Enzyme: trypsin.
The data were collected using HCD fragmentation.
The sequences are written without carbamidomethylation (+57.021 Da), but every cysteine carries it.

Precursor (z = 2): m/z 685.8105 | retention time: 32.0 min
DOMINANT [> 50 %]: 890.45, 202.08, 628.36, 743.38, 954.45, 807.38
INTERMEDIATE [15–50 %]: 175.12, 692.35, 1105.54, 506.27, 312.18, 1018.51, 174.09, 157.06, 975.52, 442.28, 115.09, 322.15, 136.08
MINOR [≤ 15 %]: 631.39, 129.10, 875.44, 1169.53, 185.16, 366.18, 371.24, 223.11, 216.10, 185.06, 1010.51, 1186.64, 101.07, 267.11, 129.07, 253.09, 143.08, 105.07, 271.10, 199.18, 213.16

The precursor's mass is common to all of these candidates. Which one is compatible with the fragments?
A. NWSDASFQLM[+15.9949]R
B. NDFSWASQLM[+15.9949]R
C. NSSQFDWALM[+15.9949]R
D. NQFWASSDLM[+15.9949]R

Option C.

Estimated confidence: high
Peak identities:
* 175.12 = y1 +R
* 322.15 = y2 +M[+15.9949]
* 506.27 = y4 +AL
* 692.35 = y5 +W
* 807.38 = y6 +D
* 954.45 = y7 +F
* 1169.53 = y9 +SQ
* 202.08 = b2 +NS
* 371.24 = y3-CH4SO
* 442.28 = y4-CH4SO
* 628.36 = y5-CH4SO
* 743.38 = y6-CH4SO
* 890.45 = y7-CH4SO
* 1018.51 = y8-CH4SO
* 1105.54 = y9-CH4SO
* 185.06 = b2-NH3
* 271.10 = b3-H2O
* 174.09 = a2
* 101.07 = imm. Q